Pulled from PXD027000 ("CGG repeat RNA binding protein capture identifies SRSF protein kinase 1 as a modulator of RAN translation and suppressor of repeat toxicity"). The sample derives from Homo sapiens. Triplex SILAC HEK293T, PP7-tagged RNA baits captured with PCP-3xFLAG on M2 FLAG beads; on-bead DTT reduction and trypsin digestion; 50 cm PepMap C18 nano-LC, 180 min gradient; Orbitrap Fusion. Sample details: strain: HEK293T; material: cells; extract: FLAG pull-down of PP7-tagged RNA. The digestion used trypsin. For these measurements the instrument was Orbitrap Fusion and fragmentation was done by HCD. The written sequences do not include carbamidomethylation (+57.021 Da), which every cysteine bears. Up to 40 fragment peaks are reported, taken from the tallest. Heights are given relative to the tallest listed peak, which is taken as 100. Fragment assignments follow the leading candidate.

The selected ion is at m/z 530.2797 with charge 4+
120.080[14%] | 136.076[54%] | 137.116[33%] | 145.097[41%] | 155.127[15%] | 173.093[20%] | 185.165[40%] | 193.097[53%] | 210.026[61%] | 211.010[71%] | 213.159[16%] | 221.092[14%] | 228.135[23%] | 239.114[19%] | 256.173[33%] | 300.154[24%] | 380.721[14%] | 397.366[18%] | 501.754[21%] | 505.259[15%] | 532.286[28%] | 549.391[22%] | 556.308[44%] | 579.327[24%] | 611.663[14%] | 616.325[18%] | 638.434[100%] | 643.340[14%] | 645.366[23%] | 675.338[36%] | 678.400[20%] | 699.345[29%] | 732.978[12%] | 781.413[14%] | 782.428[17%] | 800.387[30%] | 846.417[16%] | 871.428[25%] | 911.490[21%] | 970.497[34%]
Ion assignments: 136.076 imm Y, 145.097 a2, 675.338 b6, 256.173 y2, 137.116 y1-H2O, 532.286 y4, 645.366 y5, 173.093 b2, 616.325 y10²⁺, 782.428 y6, 155.127 y1, 120.080 imm F
Best hit: TANK(+8.01)DHLVTAYNHLFETK(+8.01)
Certainty: highly likely
Other candidates: none
Mods: a heavy SILAC label on K4 and a heavy SILAC label on K18
Molecular formula: C82[13C]12H144N22[15N]4O29
Theoretical neutral mass: 2117.0877 Da
Mass error: +1.0 ppm
Bonds covered: 8 of 17
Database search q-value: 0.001
From protein: Peptidyl-prolyl cis-trans isomerase FKBP3 (FKBP3, Q00688)
Location: 53-70
Neutral mass: 2117.090 Da